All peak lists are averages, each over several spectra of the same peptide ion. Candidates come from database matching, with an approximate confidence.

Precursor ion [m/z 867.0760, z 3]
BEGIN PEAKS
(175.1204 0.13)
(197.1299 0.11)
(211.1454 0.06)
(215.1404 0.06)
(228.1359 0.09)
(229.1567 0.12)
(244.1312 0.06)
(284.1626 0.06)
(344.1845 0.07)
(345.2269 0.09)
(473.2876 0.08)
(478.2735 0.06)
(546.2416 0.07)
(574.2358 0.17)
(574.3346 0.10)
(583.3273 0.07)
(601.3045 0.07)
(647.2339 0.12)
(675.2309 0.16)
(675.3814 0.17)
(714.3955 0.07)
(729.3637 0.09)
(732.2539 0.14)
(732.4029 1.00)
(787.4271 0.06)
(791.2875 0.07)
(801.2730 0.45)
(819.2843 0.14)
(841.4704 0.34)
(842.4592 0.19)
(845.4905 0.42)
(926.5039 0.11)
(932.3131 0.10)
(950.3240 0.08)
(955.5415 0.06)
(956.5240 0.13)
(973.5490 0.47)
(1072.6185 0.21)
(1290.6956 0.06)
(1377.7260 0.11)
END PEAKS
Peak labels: y1 +R = 175.1204; y3 +GL = 345.2269; y4 +Q = 473.2876; y5 +T = 574.3346; y6 +T = 675.3814; y7 +G = 732.4029; y8 +I = 845.4905; y9 +Q = 973.5490; y10 +V = 1072.6185; y12 +SM = 1290.6956; y13 +S = 1377.7260; y15++ +PV = 787.4271; y7-H2O = 714.3955; y9-H2O = 955.5415; y9-NH3 = 956.5240; y9-H2O++ = 478.2735; b7-NH3 = 791.2875; int. PV = 197.1299; int. VQ = 228.1359; int. PVS = 284.1626; int. PVSSMV = 601.3045
First choice: QYC[Carbamidomethyl]PVCGSMPVSSMVQIGTTQGLR 0.99
Mods: carbamidomethylation on C3; Formula: C108H179N31O35S4; Intensity explained: 58%; Protein match: Protein FdhE (fdhE, P13024); Position in protein: 188-211; Order taken from the database: Q1-M9, P10-V11, S13-M14, G22-L23

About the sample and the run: Species of origin: Escherichia coli. Ions fragmented via HCD.